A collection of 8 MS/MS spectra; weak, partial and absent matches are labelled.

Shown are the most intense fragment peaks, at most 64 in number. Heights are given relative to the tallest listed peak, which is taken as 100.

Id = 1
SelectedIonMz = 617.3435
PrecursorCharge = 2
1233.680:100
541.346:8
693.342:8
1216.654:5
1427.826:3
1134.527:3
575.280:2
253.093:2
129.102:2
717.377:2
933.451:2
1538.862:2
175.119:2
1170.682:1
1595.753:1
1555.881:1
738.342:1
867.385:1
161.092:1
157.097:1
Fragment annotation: {"175.12": "y1", "541.35": "y5", "693.34": "b7", "1233.68": "precursor"}
Peptide call: RGHAVGDIPGVR (low, 60%)

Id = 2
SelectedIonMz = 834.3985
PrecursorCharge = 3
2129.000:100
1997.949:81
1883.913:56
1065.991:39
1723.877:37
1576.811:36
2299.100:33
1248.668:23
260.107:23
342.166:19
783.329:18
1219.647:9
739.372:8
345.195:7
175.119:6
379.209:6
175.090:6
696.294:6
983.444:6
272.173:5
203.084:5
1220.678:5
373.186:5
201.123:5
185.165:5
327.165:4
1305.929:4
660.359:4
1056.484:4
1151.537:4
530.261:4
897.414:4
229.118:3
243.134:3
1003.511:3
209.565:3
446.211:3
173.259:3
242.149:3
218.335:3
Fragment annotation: {"175.09": "a2", "175.12": "y1", "201.12": "DI-CO internal", "203.08": "b2", "229.12": "DI internal", "242.15": "IAG internal", "260.11": "b3", "345.20": "a4", "373.19": "b4", "739.37": "y13^2+", "1056.48": "y18-NH3^2+", "1248.67": "y11", "1576.81": "y14", "1723.88": "y15", "1883.91": "y16", "1997.95": "y17", "2129.00": "y18", "2299.10": "y20"}
Peptide call: AMGIMNC[Carbamidomethyl]FVNDIFERIAGEASR (high, 90%)

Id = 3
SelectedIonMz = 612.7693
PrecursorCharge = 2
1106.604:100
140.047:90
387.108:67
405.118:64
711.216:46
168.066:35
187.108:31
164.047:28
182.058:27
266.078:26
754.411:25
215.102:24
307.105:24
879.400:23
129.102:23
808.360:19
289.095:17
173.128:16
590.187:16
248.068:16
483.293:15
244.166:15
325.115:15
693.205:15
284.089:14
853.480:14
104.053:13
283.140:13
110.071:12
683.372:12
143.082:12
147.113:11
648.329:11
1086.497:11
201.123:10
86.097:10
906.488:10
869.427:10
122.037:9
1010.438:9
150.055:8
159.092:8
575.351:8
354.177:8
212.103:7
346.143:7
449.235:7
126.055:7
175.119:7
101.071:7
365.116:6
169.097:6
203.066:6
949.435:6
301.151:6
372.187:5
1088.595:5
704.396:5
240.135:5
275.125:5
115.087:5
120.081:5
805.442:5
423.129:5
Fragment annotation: {"101.07": "Q immonium", "104.05": "M immonium", "129.10": "y1-H2O", "147.11": "y1", "187.11": "a2", "215.10": "b2", "346.14": "b3", "449.24": "y5", "648.33": "y7", "808.36": "y8", "879.40": "y9", "1010.44": "y10"}
Peptide call: DVMAC[Carbamidomethyl]AQTGSGK (high, 90%)

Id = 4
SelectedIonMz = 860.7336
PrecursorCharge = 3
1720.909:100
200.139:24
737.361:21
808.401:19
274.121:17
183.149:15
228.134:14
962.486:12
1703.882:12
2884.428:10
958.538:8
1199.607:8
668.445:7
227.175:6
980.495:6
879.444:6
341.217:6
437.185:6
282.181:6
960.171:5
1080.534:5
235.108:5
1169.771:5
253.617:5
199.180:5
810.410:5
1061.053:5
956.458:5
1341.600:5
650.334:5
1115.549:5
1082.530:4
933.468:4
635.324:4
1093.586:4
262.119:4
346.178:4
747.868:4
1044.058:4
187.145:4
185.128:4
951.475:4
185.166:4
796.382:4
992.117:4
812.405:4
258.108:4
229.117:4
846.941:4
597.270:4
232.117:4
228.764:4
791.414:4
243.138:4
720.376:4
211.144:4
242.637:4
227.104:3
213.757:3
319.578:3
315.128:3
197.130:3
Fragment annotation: {"274.12": "b2", "437.19": "b3", "650.33": "y6", "720.38": "b6", "737.36": "y7", "808.40": "y8", "879.44": "y9", "962.49": "y10-H2O", "980.50": "y10", "1341.60": "y13"}
Peptide call: LC[Carbamidomethyl]YVALDFEQEMTTAASSSSLEK (high, 90%)

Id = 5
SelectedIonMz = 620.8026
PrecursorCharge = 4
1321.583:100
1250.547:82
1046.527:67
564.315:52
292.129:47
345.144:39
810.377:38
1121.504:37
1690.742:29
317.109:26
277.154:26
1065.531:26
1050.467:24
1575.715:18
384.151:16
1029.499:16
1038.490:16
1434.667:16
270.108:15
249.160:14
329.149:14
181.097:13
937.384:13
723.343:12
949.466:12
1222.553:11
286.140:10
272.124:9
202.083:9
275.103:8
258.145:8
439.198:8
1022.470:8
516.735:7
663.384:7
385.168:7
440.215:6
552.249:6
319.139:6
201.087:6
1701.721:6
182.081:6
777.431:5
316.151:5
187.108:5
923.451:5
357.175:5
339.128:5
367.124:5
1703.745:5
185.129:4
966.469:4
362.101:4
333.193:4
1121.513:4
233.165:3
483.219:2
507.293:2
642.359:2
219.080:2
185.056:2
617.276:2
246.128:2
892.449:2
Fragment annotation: {"185.13": "LA internal", "187.11": "b2", "201.09": "AE internal", "270.11": "PGD internal", "272.12": "AEA internal", "316.15": "b3", "319.14": "GFN internal", "384.15": "PGDN internal", "483.22": "PGDNV internal", "507.29": "y4", "516.74": "b9-H2O^2+", "552.25": "b10-H2O^2+", "564.32": "y5", "663.38": "y6", "777.43": "y7", "892.45": "y8", "937.38": "b8", "949.47": "y9", "1022.47": "a9", "1029.50": "y10-NH3", "1046.53": "y10", "1050.47": "b9", "1121.50": "b10", "1222.55": "a11", "1250.55": "b11", "1321.58": "b12", "1434.67": "b13"}
Peptide call: SVEMHHESLAEALPGDNVGFNVK (very high, 99%)

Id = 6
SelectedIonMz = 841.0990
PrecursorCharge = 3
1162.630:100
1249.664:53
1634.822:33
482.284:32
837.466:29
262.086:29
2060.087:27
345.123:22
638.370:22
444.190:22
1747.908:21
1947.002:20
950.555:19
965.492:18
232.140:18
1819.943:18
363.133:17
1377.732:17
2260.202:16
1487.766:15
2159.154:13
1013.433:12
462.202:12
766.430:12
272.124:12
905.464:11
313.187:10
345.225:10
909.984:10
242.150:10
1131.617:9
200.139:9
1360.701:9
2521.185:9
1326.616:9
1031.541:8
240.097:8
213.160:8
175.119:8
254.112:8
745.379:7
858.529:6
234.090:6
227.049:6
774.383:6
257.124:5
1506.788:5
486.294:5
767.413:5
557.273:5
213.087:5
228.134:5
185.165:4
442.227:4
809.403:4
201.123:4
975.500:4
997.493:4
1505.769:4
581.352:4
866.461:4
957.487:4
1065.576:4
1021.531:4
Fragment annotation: {"175.12": "y1", "185.17": "VL-CO internal", "201.12": "TV internal", "213.09": "PD internal", "213.16": "VL internal", "232.14": "y2", "234.09": "a2", "242.15": "LQ internal", "257.12": "QQ internal", "262.09": "b2", "313.19": "LQA internal", "345.12": "b3-H2O", "345.23": "y3", "363.13": "b3", "442.23": "QAIE internal", "444.19": "b4-H2O", "462.20": "b4", "482.28": "y4", "557.27": "b5-H2O", "581.35": "y5", "638.37": "y6", "766.43": "y7", "774.38": "b7", "809.40": "y15-NH3^2+", "837.47": "y8", "909.98": "y17^2+", "950.56": "y9", "965.49": "y18-NH3^2+", "1065.58": "y10", "1162.63": "y11", "1249.66": "y12", "1360.70": "y13-NH3", "1377.73": "y13", "1487.77": "y14-H2O", "1505.77": "y14", "1634.82": "y15", "1747.91": "y16", "1947.00": "y18", "2060.09": "y19", "2159.15": "y20", "2260.20": "y21"}
Peptide call: TC[Carbamidomethyl]TVLQAIEQQSPDIAQGVHIGR (very high, 99%)

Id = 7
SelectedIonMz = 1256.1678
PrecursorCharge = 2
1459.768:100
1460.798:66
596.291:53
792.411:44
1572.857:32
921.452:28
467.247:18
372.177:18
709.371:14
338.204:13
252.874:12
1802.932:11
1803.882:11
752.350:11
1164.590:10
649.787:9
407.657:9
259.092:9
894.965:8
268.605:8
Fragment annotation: {"259.09": "EE internal", "338.20": "b3", "467.25": "b4", "596.29": "b5", "709.37": "b6", "752.35": "y6", "792.41": "b7-H2O", "921.45": "b8-H2O", "1164.59": "y10", "1459.77": "y13", "1572.86": "y14", "1802.93": "y16"}
Peptide call: [Gln->pyro-Glu]-QIIEELTELPVVVELASDFLDR (high, 90%)

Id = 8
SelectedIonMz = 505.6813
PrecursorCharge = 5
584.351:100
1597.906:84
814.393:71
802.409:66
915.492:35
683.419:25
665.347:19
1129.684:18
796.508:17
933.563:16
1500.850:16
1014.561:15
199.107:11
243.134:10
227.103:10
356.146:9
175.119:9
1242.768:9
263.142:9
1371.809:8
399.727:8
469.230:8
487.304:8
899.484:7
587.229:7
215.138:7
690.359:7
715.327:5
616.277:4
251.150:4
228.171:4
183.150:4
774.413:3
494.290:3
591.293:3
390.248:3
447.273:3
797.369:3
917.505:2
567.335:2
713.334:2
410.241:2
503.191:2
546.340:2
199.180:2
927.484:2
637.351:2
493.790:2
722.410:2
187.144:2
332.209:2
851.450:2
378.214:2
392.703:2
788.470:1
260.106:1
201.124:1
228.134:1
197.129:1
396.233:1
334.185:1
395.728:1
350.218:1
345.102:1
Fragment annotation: {"175.12": "y1", "197.13": "PV internal", "199.11": "PE-CO internal", "215.14": "LE-CO internal", "227.10": "PE internal", "228.17": "b2", "243.13": "LE internal", "251.15": "HL internal", "334.19": "PVH internal", "345.10": "DND internal", "350.22": "VHL internal", "356.15": "PEE internal", "390.25": "y3", "410.24": "PPSK internal", "447.27": "LPVH internal", "469.23": "IPEE internal", "487.30": "y4", "546.34": "PVHLV internal", "584.35": "y5", "665.35": "PEELPV internal", "683.42": "y6", "796.51": "y7", "797.37": "b7-NH3", "814.39": "b7", "899.48": "a8", "927.48": "b8", "933.56": "y8", "1129.68": "y10", "1242.77": "y11", "1371.81": "y12", "1500.85": "y13", "1597.91": "y14"}
Peptide call: VKLEDNDIPEELPVHLVPPSKR (very high, 99%)

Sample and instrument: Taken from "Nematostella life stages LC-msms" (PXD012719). Sample organism: Nematostella vectensis. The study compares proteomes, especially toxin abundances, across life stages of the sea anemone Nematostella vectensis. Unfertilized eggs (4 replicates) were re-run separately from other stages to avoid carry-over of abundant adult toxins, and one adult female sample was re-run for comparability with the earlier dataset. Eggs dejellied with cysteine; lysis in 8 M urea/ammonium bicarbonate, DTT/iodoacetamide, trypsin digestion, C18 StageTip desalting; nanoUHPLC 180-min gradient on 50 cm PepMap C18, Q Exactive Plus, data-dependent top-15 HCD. Proteolysis was carried out with trypsin. The software merged each recognised isotope cluster into one peak at charge 1.